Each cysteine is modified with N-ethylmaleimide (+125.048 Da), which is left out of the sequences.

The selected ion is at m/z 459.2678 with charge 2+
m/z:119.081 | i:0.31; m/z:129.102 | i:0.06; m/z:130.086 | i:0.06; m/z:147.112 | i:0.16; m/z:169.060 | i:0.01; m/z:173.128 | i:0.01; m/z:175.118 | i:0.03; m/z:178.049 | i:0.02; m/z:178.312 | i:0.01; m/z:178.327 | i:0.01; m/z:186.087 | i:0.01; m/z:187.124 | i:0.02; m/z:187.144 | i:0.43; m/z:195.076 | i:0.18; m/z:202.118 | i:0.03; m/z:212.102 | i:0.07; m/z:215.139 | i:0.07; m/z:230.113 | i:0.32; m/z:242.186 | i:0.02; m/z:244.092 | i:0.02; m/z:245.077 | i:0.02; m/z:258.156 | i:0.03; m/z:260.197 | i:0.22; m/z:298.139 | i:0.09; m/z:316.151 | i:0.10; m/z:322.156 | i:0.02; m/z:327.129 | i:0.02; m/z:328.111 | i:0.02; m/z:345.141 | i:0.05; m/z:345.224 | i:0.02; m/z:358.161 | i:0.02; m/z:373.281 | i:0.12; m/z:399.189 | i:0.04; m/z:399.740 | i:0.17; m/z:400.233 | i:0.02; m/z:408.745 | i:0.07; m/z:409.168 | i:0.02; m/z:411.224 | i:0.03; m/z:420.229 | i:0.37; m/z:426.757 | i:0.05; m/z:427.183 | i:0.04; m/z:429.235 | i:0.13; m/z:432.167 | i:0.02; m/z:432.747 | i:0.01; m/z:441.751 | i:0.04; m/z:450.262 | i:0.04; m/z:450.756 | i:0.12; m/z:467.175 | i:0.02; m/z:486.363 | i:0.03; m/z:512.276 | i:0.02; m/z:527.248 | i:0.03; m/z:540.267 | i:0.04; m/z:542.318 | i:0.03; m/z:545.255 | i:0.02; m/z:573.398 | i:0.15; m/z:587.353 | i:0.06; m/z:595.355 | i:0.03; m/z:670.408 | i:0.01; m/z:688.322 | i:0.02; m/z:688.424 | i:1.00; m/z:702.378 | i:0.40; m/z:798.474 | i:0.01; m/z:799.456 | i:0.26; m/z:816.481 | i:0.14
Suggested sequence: TQDSIILK, 99%
Mods: none; Monoisotopic mass: 916.5229 Da; Mass error: -2.1 ppm; Intensity explained: 59%; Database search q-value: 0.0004; From protein: Salivary gland secretion 1 (FGENESH: predicted gene_14.135, A0A0K3CM42); Residues: 451-458; Taxon: Rhodotorula toruloides; Residues the ladder does not order: none
Ions assigned:
| m/z | ion |
|---|---|
| 688.424 | y6 |
| 230.113 | b2 |
| 799.456 | y7-NH3 |
| 260.197 | y2 |
| 399.740 | y7-H2O++ |
| 147.112 | y1 |
| 573.398 | y5 |
| 816.481 | y7 |
| 429.235 | int(DSII) |
| 373.281 | y3 |
| 450.756 | prec-NH3++ |
| 316.151 | int(DSI) |
| 298.139 | int(DSI-H2O) |
| 212.102 | b2-H2O |
| 408.745 | y7++ |
| 130.086 | y1-NH3 |
| 129.102 | y1-H2O |
| 345.141 | b3 |
| 450.262 | prec-H2O++ |
| 486.363 | y4 |
| 202.118 | a2 |
| 527.248 | b5-H2O |
| 244.092 | int(QD) |
| 242.186 | y2-H2O |
| 400.233 | y7-NH3++ |
| 545.255 | b5 |
| 327.129 | b3-H2O |
| 328.111 | b3-NH3 |
| 432.167 | b4 |
| 670.408 | y6-H2O |
| 798.474 | y7-H2O |

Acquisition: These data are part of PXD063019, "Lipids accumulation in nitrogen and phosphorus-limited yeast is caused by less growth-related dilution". Species in the dataset: Yarrowia lipolytica and Rhodotorula toruloides. Conditions of this sample: strain: IFO0880; material: cells; method: label-free data-dependent acquisition, Orbitrap Fusion Lumos. Protease for the digest: trypsin. Fragmentation used: HCD.